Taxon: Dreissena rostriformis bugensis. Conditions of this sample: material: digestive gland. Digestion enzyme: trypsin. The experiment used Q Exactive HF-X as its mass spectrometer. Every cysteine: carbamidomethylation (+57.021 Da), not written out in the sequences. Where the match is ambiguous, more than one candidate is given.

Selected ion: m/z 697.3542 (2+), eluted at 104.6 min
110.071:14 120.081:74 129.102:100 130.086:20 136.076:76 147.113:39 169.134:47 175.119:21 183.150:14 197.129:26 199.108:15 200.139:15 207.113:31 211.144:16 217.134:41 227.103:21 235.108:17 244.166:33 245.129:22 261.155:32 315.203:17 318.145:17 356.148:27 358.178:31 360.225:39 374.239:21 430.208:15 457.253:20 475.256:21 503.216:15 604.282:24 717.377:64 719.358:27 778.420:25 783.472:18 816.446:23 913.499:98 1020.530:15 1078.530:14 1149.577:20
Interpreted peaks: 147.113 -> y1 +K; 261.155 -> y2 +N; 374.239 -> y3 +L; 778.420 -> y7; 1020.530 -> y9 +EI; 1149.577 -> y10 +E; 245.129 -> b2 +FP; 503.216 -> b4 +EE; 129.102 -> y1-H2O; 130.086 -> y1-NH3; 217.134 -> a2; 356.148 -> int. PEE; 120.081 -> imm. F
Likeliest peptide: FPEEISSMVLNK
Probability correct: 0.99
Competing matches: -
Mods: none
Chemical formula: C62H100N14O20S
Matched intensity: 37%
Bonds covered: 7 of 11
Observed mass: 1392.694 Da